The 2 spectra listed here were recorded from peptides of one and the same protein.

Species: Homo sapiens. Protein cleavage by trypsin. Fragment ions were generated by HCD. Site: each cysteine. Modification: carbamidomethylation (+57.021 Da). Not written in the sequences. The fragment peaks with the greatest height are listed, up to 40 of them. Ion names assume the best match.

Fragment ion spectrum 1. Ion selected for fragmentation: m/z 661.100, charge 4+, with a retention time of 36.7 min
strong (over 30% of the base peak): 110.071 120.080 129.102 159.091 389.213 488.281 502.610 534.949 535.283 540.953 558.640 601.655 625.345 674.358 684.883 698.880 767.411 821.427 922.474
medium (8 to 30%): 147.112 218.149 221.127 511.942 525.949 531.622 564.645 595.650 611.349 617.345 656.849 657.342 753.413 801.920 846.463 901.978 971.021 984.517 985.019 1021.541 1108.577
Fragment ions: 147.11 [y1]; 218.15 [y2]; 389.21 [y4]; 488.28 [y5]; 674.36 [y6]; 821.43 [y7]; 922.47 [y8]; 1021.54 [y9]; 1108.58 [y10]; 625.35 [b11^2]; 698.88 [b12^2]; 767.41 [b13^2]; 511.94 [b13^3]; 540.95 [b14^3]; 984.52 [b17^2]; 129.10 [y1-18]; 120.08 [b3-18^2]; 801.92 [b14-18^2]; 901.98 [b16-18^2]; 656.85 [parent-17^4]; 110.07 [imm. H]; 159.09 [imm. W]; 985.02 [b17^2 M+1]
Candidates:
* GAKPERGRFLHFHSVTFWVGNAK (prob. 99%)

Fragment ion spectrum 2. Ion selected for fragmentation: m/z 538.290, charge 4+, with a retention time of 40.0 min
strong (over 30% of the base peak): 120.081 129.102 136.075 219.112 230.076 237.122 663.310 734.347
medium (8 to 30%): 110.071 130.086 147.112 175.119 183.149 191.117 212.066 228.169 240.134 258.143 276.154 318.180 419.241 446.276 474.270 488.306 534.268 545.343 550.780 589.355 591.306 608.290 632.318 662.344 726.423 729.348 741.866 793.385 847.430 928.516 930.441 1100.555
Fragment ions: 147.11 [y1]; 276.15 [y2]; 488.31 [y4]; 589.36 [y5]; 726.42 [y6]; 928.52 [y8]; 1100.56 [y10]; 550.78 [y10^2]; 632.32 [y11^2]; 228.17 [b2]; 446.28 [b4]; 545.34 [b5]; 662.34 [b12^2]; 129.10 [y1-18]; 130.09 [y1-17]; 258.14 [y2-18]; 191.12 [FA-28 internal]; 219.11 [FA internal]; 318.18 [FAV internal]; 110.07 [imm. H]; 120.08 [imm. F]; 136.08 [imm. Y]
Candidates:
* VKFAVLQTYGDTTHTLVEK (prob. 99%)

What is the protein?
4-hydroxyphenylpyruvate dioxygenase (HPD, P32754).

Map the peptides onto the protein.
GAKPERGRFLHFHSVTFWVGNAK (8-30), VKFAVLQTYGDTTHTLVEK (131-149).

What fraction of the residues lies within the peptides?
42 of 393 residues, which is 11%.